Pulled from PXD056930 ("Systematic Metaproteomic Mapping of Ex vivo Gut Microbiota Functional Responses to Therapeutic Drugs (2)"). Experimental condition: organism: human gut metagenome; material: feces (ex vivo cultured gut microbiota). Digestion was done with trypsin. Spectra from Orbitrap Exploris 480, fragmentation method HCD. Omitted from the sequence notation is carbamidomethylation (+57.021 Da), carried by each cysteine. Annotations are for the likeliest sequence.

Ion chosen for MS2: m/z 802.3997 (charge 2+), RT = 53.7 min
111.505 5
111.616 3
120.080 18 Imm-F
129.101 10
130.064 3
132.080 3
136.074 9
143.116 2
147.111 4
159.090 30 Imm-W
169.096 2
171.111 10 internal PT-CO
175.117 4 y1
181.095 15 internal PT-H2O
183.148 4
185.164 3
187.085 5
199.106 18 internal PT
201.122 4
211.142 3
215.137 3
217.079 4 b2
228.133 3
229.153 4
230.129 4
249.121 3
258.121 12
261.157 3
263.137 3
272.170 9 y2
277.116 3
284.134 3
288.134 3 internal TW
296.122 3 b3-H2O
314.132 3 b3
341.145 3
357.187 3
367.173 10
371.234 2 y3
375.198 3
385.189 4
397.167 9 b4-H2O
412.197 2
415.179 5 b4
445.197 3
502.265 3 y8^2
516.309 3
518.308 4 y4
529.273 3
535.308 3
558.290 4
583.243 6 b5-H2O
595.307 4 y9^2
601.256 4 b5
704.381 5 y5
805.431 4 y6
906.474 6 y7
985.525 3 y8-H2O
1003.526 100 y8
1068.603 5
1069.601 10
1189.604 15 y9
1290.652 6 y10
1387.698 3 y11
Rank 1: TDPTWPTTWFVPR
P(correct): 0.99
Modified residues: none
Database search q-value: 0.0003
Order not shown by the fragments: T1-D2